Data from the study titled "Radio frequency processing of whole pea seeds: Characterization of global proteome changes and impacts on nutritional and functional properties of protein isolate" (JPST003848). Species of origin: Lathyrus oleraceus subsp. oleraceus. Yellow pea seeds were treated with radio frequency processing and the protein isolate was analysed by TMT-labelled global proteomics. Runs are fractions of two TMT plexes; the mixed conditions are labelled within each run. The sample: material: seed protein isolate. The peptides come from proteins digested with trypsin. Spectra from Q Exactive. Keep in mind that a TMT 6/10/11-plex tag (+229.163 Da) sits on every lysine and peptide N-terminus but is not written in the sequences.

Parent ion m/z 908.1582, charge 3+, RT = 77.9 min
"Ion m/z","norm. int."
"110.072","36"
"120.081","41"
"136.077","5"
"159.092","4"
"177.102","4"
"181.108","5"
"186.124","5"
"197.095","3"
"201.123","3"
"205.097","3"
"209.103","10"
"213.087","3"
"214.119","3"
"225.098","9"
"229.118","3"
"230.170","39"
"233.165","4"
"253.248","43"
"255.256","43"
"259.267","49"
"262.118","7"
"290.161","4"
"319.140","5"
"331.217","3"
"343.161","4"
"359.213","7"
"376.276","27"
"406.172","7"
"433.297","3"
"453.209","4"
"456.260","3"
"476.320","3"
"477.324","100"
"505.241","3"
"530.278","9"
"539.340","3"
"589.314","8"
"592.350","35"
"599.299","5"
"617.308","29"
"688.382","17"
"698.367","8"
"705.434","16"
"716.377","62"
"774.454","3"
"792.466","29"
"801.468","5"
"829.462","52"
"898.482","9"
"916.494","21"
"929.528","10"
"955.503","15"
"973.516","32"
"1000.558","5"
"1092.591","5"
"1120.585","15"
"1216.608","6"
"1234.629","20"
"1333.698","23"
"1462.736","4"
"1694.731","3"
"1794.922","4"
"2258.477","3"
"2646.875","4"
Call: EGNSVLSGFNVEFLAHSLN[Deamidated]TK
Chance of being right: 99%
Precursor mass error: +5.4 ppm
Matched intensity: 81%
Backbone bonds with an ion: 18 of 20
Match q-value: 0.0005
Annotated peaks: 376.276 is y1 +K, 477.324 is y2 +T, 592.350 is y3 +N[Deamidated], 705.434 is y4 +L, 792.466 is y5 +S, 929.528 is y6 +H, 1000.558 is y7 +A, 359.213 is b1 +E, 530.278 is b3 +GN, 617.308 is b4 +S, 716.377 is b5 +V, 829.462 is b6 +L, 916.494 is b7 +S, 973.516 is b8 +G, 1120.585 is b9 +F, 1234.629 is b10 +N, 1333.698 is b11 +V, 1462.736 is b12 +E, 774.454 is y5-H2O, 456.260 is y6-H2O^2, 599.299 is b4-H2O, 698.367 is b5-H2O, 898.482 is b7-H2O, 955.503 is b8-H2O, 1216.608 is b10-H2O, 331.217 is a1, 589.314 is a4, 688.382 is a5, 801.468 is a6, 1092.591 is a9, 177.102 is GF-CO internal, 181.108 is AH-CO internal, 186.124 is NV-CO internal, 201.123 is LS internal, 205.097 is GF internal, 209.103 is AH internal, 214.119 is NV internal, 225.098 is HS internal, 229.118 is VE internal, 262.118 is FN internal, 319.140 is GFN internal, 343.161 is NVE internal, 406.172 is SGFN internal, 453.209 is HSLN[Deamidated] internal, 110.072 is imm. H, 120.081 is imm. F, 230.170 is whole tag